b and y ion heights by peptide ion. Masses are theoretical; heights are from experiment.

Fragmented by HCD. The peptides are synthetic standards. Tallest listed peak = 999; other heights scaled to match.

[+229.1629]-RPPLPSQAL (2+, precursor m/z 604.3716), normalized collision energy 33
132.102:120 [y1]
203.139:170 [y2]
331.198:60 [y3]
347.234:150 [b4(2+)]
386.271:440 [b1]
395.760:150 [b5(2+)]
418.230:20 [y4]
439.276:170 [b6(2+)]
503.306:999 [b7(2+)]
515.282:320 [y5]
538.824:899 [b8(2+)]
628.366:10 [y6]
693.461:270 [b4]
725.419:10 [y7]
822.472:200 [y8]
877.546:60 [b6]
1005.604:70 [b7]
1076.641:20 [b8]

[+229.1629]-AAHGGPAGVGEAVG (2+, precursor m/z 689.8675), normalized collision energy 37
175.108:30 [y2]
301.207:30 [b1]
372.244:80 [b2]
396.222:330 [b7(2+)]
424.732:999 [b8(2+)]
474.267:390 [b9(2+)]
502.777:360 [b10(2+)]
509.303:150 [b3]
566.325:70 [b4]
567.299:549 [b11(2+)]
602.817:210 [b12(2+)]
623.346:220 [b5]
791.436:60 [b7]
848.458:80 [b8]
947.526:30 [b9]
1004.547:20 [b10]
1133.590:20 [b11]

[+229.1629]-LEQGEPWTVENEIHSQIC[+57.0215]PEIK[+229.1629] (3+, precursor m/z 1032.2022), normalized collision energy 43
343.254:220 [b1]
376.276:490 [y1]
438.247:50 [y5(2+)]
472.297:280 [b2]
489.360:280 [y2]
600.355:220 [b3]
618.402:60 [y3]
657.377:220 [b4]
715.455:509 [y4]
786.419:999 [b5]
875.486:250 [y5]
883.472:80 [b6]
988.570:50 [y6]
1069.552:110 [b7]
1116.628:30 [y7]
1170.599:80 [b8]
1203.661:60 [y8]
1269.668:40 [b9]
1398.710:50 [b10]
1641.796:30 [b12]

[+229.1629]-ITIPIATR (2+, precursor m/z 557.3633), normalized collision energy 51
175.119:629 [y1]
276.167:90 [y2]
343.254:500 [b1]
347.204:80 [y3]
444.302:999 [b2]
460.288:30 [y4]
557.386:639 [b3]
654.439:30 [b4]
670.425:40 [y6]
767.523:30 [b5]
771.472:60 [y7]

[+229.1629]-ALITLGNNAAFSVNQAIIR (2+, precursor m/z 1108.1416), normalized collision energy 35
175.119:224 [y1]
288.203:52 [y2]
301.207:603 [b1]
401.287:34 [y3]
414.291:999 [b2]
472.324:69 [y4]
527.375:637 [b3]
628.423:568 [b4]
714.426:103 [y6]
741.507:190 [b5]
798.529:138 [b6]
813.494:52 [y7]
900.526:138 [y8]
912.572:86 [b7]
1026.615:103 [b8]
1047.595:138 [y9]
1097.652:138 [b9]
1118.632:172 [y10]
1168.689:138 [b10]
1189.669:155 [y11]
1303.712:138 [y12]
1315.757:86 [b11]
1402.789:52 [b12]
1417.755:138 [y13]
1474.776:568 [y14]
1587.860:310 [y15]
1688.908:482 [y16]
1801.992:190 [y17]
1915.076:86 [y18]

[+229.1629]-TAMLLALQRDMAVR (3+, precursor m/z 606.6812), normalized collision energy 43
175.119:999 [y1]
274.187:60 [y2]
331.218:160 [b1]
345.224:60 [y3]
374.200:30 [y6(2+)]
402.255:330 [b2]
476.265:549 [y4]
494.771:30 [y8(2+)]
530.290:30 [y9(2+)]
533.295:739 [b3]
586.832:30 [y10(2+)]
591.292:170 [y5]
614.376:30 [b9(2+)]
643.374:30 [y11(2+)]
646.380:689 [b4]
671.889:260 [b10(2+)]
708.894:40 [y12(2+)]
737.410:140 [b11(2+)]
744.413:60 [y13(2+)]
759.464:330 [b5]
772.928:140 [b12(2+)]
822.462:50 [b13(2+)]
830.501:240 [b6]
943.585:30 [b7]
1172.657:10 [y10]
1285.741:20 [y11]

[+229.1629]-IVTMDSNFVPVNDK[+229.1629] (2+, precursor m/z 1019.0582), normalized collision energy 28
343.254:333 [b1]
376.276:583 [y1]
442.323:333 [b2]
543.370:166 [b3]
605.346:166 [y3]
674.411:83 [b4]
789.438:333 [b5]
801.467:999 [y5]
900.535:83 [y6]
990.513:83 [b7]
1137.581:166 [b8]
1236.650:333 [b9]
1248.679:166 [y9]

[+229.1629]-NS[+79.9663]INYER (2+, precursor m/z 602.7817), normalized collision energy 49
175.119:999 [y1]
304.162:100 [y2]
344.213:380 [b1]
431.179:20 [y6(2+)]
467.225:80 [y3]
511.211:10 [b2]
581.268:70 [y4]
694.352:50 [y5]
738.339:20 [b4]

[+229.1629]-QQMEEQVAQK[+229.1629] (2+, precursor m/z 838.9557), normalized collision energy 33
358.229:999 [b1]
376.276:889 [y1]
486.287:679 [b2]
504.334:699 [y2]
575.371:929 [y3]
617.328:360 [b3]
674.440:390 [y4]
746.370:509 [b4]
802.498:350 [y5]
875.413:579 [b5]
931.541:509 [y6]
1003.472:949 [b6]
1060.584:380 [y7]
1102.540:879 [b7]
1173.577:480 [b8]
1191.624:440 [y8]
1301.636:410 [b9]
1319.683:440 [y9]

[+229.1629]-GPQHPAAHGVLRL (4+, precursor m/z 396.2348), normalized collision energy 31
287.192:212 [b1]
288.203:94 [y2]
311.859:94 [y9(3+)]
325.185:212 [b4(2+)]
342.521:94 [b8(3+)]
347.722:282 [y6(2+)]
357.545:24 [y10(3+)]
361.528:35 [b9(3+)]
373.711:47 [b5(2+)]
383.240:141 [y7(2+)]
384.244:59 [b2]
409.230:247 [b6(2+)]
418.759:153 [y8(2+)]
444.748:317 [b7(2+)]
467.285:599 [y9(2+)]
500.355:106 [y4]
512.303:999 [b3]
535.815:35 [y10(2+)]
541.788:35 [b9(2+)]
557.377:599 [y5]
649.362:106 [b4]
694.436:129 [y6]
765.473:94 [y7]
836.510:71 [y8]
933.563:24 [y9]

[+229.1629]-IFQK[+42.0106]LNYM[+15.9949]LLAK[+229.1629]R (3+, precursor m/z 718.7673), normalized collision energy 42
175.119:649 [y1]
266.692:20 [y2(2+)]
302.211:50 [y3(2+)]
343.254:999 [b1]
358.753:90 [y4(2+)]
394.747:599 [b4(2+)]
415.295:140 [y5(2+)]
451.289:70 [b5(2+)]
490.323:460 [b2]
508.311:30 [b6(2+)]
532.377:70 [y2]
589.842:160 [b7(2+)]
603.414:170 [y3]
618.381:609 [b3]
627.366:20 [y8(2+)]
716.498:160 [y4]
768.960:20 [y10(2+)]
788.487:699 [b4]
829.582:140 [y5]
901.571:300 [b5]
906.524:20 [y12(2+)]
1015.614:260 [b6]
1178.677:50 [b7]

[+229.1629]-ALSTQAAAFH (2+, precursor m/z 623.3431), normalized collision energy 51
156.077:999 [y1]
301.207:430 [b1]
303.145:50 [y2]
414.291:300 [b2]
501.323:250 [b3]
602.371:160 [b4]
730.430:180 [b5]
801.467:80 [b6]
872.504:10 [b7]

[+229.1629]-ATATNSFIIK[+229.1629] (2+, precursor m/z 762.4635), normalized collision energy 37
301.207:440 [b1]
376.276:999 [y1]
402.255:410 [b2]
473.292:310 [b3]
489.360:599 [y2]
574.340:220 [b4]
602.444:310 [y3]
688.383:230 [b5]
749.512:170 [y4]
775.415:360 [b6]
836.544:190 [y5]
922.483:509 [b7]
950.587:140 [y6]
1035.567:390 [b8]
1051.635:150 [y7]
1122.672:110 [y8]
1148.651:200 [b9]
1223.720:120 [y9]

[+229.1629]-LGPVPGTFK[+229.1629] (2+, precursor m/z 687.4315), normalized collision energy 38
343.254:410 [b1]
376.276:190 [y1]
389.737:70 [y5(2+)]
400.276:310 [b2]
497.328:80 [b3]
523.344:120 [y2]
596.397:410 [b4]
624.392:60 [y3]
681.413:70 [y4]
750.471:30 [b6]
778.466:999 [y5]
851.519:30 [b7]
877.534:30 [y6]
974.587:80 [y7]
998.587:20 [b8]
1031.609:210 [y8]